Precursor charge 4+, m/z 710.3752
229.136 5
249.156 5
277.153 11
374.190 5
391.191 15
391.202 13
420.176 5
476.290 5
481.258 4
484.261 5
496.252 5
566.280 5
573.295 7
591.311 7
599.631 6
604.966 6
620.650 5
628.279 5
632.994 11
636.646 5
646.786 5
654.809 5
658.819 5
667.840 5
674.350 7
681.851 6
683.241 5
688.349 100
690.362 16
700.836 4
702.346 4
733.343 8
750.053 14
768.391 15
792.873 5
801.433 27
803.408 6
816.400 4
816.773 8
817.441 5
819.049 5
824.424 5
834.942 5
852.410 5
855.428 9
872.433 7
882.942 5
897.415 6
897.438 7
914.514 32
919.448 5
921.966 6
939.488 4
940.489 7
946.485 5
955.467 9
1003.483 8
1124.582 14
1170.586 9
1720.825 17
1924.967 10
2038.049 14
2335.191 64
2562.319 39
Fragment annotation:
| m/z | ion |
|---|---|
| 249.16 | a_2 |
| 277.15 | b_2 |
| 391.20 | b_3 |
| 573.30 | b_5-H2O |
| 591.31 | b_5 |
| 688.35 | y_6 |
| 750.05 | b_20^3+ |
| 801.43 | y_7 |
| 816.77 | y_22^3+ |
| 897.44 | b_16-H2O^2+ |
| 914.51 | y_8 |
| 1124.58 | b_20^2+ |
| 1924.97 | b_17 |
| 2038.05 | b_18 |
| 2335.19 | y_21 |
| 2562.32 | y_23 |
Best candidate: LYNISPGYQHPKDPNSLLIPTDVEK 0.90
Mods: none
Formula: C129H200N32O40
Theoretical neutral mass: 2837.4600 Da
Intensity explained: 54%
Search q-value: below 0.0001
Protein: TonB-dependent receptor, plug (Fjoh_1438, A5FJZ8)
Species: Flavobacterium johnsoniae
Residues whose order the peaks leave open: L1-Y2, P6-L17, T21-K25

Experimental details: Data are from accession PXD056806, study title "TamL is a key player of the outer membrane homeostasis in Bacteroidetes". Origin (species): Flavobacterium johnsoniae. Sample conditions: medium: CYE medium. Cleavage enzyme: trypsin. Instrument for these spectra: timsTOF Pro.